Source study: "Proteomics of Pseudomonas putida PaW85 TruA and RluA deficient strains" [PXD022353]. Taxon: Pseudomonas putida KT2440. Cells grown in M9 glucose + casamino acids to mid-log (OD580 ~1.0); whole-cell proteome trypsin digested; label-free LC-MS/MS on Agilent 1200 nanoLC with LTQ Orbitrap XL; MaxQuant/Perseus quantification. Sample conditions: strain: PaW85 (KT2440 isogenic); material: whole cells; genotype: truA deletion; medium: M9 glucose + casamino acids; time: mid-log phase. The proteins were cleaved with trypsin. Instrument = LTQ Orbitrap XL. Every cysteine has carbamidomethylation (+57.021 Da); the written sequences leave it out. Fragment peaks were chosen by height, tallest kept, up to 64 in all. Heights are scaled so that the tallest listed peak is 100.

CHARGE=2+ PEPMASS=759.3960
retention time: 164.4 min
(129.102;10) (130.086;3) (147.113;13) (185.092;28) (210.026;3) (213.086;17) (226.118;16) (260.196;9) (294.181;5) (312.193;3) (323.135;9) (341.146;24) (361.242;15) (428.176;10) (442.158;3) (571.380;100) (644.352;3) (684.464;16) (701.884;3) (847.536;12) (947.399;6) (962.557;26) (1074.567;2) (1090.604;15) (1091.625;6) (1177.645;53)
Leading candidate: DPQSQDYIPLTLK
Confidence in the match: weak
Alternative assignments: DPQSQDYLPLTLK [weak]
The sequence fits with Ile and with Leu.
Observed mass: 1516.777 Da
Ions assigned for the first candidate: 147.113 (y1), 260.196 (y2), 361.242 (y3), 571.380 (y5), 684.464 (y6), 847.536 (y7), 962.557 (y8), 1090.604 (y9), 1177.645 (y10), 701.884 (y12 2+), 213.086 (b2), 341.146 (b3), 428.176 (b4), 947.399 (b8), 129.102 (y1-H2O), 130.086 (y1-NH3), 644.352 (y11-H2O 2+), 323.135 (b3-H2O), 185.092 (a2), 226.118 (internal PQ), 294.181 (internal PLT-H2O), 312.193 (internal PLT)